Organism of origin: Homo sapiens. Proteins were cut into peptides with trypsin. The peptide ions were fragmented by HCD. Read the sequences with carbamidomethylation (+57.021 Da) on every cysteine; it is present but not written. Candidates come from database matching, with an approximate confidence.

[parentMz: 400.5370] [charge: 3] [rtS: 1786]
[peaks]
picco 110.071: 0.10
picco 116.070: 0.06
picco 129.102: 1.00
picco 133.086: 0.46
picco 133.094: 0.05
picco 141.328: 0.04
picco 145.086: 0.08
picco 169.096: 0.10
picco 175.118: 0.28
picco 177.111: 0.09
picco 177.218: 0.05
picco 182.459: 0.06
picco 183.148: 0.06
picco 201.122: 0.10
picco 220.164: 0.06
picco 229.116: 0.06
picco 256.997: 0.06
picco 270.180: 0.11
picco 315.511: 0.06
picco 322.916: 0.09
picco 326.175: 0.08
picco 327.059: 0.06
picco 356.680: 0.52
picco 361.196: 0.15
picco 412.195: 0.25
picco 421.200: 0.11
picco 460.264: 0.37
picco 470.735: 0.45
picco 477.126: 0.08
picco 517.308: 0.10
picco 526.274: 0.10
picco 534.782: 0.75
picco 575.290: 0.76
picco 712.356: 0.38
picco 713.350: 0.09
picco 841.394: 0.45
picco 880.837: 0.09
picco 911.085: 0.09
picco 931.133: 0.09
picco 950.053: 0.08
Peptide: MKVEHDVWR, 0.99
Molecular formula: C53H82N16O14S
Error: -2.1 ppm
Share of listed intensity explained: 60%
Peak labels:
175.12  y1+
361.20  y2+
460.26  y3+
575.29  y4+
712.36  y5+
356.68  y5++
841.39  y6+
421.20  y6++
470.74  y7++
534.78  y8++
412.20  y6-H2O++
526.27  y8-NH3++
201.12  internal VE-CO
229.12  internal VE
110.07  immonium H